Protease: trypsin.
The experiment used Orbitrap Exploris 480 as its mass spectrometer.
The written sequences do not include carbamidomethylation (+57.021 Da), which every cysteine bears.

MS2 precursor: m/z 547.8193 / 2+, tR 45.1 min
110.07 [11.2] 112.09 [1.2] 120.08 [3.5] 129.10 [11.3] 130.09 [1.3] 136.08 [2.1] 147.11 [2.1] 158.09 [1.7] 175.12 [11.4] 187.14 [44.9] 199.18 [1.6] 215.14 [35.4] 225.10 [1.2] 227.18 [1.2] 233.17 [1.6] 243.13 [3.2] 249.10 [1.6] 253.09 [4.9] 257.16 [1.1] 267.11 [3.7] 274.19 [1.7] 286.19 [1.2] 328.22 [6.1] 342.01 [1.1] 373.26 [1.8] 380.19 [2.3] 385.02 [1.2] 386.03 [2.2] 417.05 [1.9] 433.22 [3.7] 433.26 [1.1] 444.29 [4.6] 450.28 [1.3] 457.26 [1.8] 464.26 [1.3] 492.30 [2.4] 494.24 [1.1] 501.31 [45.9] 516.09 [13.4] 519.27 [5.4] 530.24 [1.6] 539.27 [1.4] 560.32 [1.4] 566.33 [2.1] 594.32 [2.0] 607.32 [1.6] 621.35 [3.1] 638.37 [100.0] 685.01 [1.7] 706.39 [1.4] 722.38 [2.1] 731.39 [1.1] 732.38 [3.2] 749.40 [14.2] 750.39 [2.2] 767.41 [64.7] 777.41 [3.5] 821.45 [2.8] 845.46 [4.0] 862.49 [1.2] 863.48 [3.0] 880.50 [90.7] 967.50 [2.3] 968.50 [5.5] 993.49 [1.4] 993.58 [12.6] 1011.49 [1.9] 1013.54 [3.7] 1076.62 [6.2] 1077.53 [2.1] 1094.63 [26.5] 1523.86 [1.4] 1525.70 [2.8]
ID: TLLEHGAVVR, 99%
Theoretical neutral mass: 1093.6244 Da
Error: -0.3 ppm
Share of listed intensity explained: 82%
Bonds covered: 9 of 9
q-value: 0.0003
Measured neutral mass: 1093.624 Da
Order taken from the database: none
Fragment matches: 110.07 -> immonium H | 112.09 -> immonium R-NH3 | 158.09 -> y1-NH3 | 175.12 -> y1 | 187.14 -> a2 | 199.18 -> internal LL-CO | 215.14 -> b2 | 227.18 -> internal LL | 243.13 -> internal LE | 249.10 -> internal EH-H2O | 257.16 -> y2-NH3 | 267.11 -> internal EH | 274.19 -> y2 | 328.22 -> b3 | 373.26 -> y3 | 380.19 -> internal LEH | 444.29 -> y4 | 457.26 -> b4 | 501.31 -> y5 | 566.33 -> a5 | 594.32 -> b5 | 621.35 -> y6-NH3 | 638.37 -> y6 | 722.38 -> b7 | 749.40 -> y7-H2O | 750.39 -> y7-NH3 | 767.41 -> y7 | 821.45 -> b8 | 862.49 -> y8-H2O | 863.48 -> y8-NH3 | 880.50 -> y8 | 993.58 -> y9 | 1094.63 -> p